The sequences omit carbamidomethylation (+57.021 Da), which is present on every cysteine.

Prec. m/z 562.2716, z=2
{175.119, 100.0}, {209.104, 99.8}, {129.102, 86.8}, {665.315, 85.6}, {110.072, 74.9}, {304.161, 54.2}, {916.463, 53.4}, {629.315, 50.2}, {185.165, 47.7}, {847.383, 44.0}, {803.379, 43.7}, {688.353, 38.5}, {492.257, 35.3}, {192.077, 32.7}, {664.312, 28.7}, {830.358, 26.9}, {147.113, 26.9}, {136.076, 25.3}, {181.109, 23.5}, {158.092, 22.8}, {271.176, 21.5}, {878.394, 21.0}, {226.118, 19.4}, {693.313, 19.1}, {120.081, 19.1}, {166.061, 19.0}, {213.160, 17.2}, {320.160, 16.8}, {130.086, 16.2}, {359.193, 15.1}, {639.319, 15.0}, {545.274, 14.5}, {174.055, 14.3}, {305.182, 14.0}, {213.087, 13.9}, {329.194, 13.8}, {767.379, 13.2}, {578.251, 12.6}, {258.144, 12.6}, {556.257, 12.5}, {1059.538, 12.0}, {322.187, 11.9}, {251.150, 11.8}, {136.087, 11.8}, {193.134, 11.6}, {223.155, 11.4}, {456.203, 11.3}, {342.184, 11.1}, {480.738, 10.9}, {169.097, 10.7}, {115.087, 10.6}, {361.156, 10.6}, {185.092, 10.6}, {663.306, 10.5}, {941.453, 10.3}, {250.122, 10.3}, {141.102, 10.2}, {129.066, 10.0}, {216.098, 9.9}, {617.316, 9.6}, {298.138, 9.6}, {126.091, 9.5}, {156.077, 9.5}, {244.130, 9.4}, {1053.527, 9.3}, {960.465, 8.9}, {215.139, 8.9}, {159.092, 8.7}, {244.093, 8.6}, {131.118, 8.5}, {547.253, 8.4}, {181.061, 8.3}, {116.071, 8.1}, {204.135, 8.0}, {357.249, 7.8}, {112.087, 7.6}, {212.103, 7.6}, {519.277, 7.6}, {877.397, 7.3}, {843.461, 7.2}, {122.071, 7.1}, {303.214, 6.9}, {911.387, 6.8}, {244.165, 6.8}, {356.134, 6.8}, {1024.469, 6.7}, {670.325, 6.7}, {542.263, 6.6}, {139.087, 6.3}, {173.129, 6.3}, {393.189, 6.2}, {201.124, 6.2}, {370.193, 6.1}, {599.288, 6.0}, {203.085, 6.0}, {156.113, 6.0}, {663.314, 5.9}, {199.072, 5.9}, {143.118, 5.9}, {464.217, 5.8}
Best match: VLW(diox)HYAM(ox)R - 75%; else something unlisted - 25%
Measured neutral mass: 1122.529 Da
Labelled peaks:
  110.072 immonium H
  112.087 immonium R-NH3
  136.076 immonium Y
  158.092 y1-NH3
  159.092 immonium W
  175.119 y1
  185.165 a2
  213.160 b2
  329.194 y3-CH4SO
  393.189 y3
  456.203 y6++
  492.257 y4-CH4SO
  556.257 y4
  629.315 y5-CH4SO
  693.313 y5
  847.383 y6-CH4SO
  911.387 y6
  960.465 y7-CH4SO
  1024.469 y7

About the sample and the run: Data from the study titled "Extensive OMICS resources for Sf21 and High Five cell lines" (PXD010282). Species in the dataset: Spodoptera frugiperda and Trichoplusia ni. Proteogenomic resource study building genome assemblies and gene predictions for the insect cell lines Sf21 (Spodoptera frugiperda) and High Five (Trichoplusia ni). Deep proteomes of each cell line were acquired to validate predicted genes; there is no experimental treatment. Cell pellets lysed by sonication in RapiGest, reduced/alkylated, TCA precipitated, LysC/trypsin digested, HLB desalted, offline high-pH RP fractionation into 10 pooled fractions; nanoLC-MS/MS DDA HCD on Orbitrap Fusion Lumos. Experimental condition: strain: Sf21; material: cells; extract: tryptic peptides, high pH reversed-phase prefractionated; method: MaxQuant Andromeda peak list, HCD FTMS. Proteins were cut into peptides with trypsin. Fragment m/z values are singly charged equivalents where a charge could be assigned, and as recorded otherwise.